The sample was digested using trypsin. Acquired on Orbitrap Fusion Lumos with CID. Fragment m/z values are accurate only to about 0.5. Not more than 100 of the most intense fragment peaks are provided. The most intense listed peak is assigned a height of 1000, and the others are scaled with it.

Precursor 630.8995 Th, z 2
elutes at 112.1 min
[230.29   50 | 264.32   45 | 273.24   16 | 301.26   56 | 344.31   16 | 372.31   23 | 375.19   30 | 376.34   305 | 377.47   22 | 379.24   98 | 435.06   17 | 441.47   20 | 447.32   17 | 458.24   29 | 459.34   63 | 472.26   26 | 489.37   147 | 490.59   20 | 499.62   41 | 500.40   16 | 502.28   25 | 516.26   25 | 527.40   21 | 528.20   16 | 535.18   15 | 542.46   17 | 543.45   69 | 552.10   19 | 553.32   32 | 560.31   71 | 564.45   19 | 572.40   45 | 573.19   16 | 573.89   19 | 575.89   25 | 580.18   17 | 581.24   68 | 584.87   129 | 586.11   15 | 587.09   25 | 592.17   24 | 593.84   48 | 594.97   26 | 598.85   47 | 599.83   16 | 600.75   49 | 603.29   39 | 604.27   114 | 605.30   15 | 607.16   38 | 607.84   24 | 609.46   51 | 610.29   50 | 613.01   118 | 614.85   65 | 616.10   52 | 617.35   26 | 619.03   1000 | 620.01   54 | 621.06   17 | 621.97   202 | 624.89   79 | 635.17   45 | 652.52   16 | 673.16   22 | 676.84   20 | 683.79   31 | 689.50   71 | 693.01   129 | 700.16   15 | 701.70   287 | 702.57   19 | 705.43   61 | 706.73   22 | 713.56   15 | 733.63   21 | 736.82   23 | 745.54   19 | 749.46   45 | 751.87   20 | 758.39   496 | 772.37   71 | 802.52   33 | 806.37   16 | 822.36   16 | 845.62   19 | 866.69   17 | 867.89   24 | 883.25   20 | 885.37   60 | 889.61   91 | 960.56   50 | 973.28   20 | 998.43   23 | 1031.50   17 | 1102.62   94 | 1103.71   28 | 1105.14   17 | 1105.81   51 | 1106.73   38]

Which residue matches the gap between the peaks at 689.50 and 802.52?
Between the peaks lies a gap of 113.02, matching leucine or isoleucine (L/I), for which the residue mass is 113.08.

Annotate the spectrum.
ion	m/z
y1	376.34
precursor-H2O++	621.97
y2	489.37
y6	889.61
y4	689.50
y3-NH3	543.45
b3	459.34
b1	301.26
y7	960.56
b4	572.40
y5	802.52
b2	372.31
y1 isotope	377.47

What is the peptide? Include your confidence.
(+229.16)-AASIEALK(+229.16) (99%)

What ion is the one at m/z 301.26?
That peak, m/z 301.26, is b1: the first residue (A), charge 1+.

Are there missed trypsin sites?
Zero.

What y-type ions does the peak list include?
y1, y2, y4, y5, y6 and y7.